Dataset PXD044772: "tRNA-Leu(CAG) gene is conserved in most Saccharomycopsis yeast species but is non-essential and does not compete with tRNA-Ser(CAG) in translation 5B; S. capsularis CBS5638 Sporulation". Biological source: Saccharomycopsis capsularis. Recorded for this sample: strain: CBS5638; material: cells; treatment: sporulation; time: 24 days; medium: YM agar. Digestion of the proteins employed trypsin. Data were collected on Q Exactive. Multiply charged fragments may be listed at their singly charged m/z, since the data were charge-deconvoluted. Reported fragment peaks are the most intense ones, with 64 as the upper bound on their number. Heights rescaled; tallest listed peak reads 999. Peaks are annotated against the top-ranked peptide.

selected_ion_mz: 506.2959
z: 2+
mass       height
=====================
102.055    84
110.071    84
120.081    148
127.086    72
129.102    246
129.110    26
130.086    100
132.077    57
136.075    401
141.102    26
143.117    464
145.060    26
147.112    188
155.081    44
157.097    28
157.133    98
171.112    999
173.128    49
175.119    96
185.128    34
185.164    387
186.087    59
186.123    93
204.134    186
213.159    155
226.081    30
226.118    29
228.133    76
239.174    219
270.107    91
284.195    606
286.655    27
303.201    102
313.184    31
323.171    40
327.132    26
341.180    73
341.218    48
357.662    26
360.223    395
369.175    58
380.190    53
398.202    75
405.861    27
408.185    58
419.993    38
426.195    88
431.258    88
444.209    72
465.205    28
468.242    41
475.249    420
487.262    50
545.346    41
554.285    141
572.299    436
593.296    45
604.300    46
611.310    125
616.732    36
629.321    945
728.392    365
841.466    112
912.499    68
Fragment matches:
147.112  y1 +K
204.134  y2 +G
303.201  y3 +V
360.223  y4 +G
475.249  y5 +N[Deamidated]
572.299  y6 +P
286.655  y6(2+)
629.321  y7 +G
728.392  y8 +V
841.466  y9 +L
171.112  b2 +VA
284.195  b3 +L
129.102  y1-18
130.086  y1-17
186.123  y2-18
143.117  a2
127.086  internal GP-28
155.081  internal GP
157.097  internal VG
157.133  internal AL-28
185.128  internal AL
185.164  internal LV-28
213.159  internal LV
270.107  internal GPN[Deamidated]
341.218  internal ALVG
369.175  internal VGPN[Deamidated]
426.195  internal PN[Deamidated]GVG
Leading candidate: VALVGPN[Deamidated]GVGK (firm)
Modifications: deamidation on N7
Chemical formula: C45H78N12O14
Calculated mass: 1010.5760 Da
Precursor mass error: +1.2 ppm
Matched intensity: 72%
Cleavages seen: 9 of 10
Protein: ATP-binding cassette family ATPase (DASC09_045850, A0AAV5QRS6)
Neutral mass: 1010.577 Da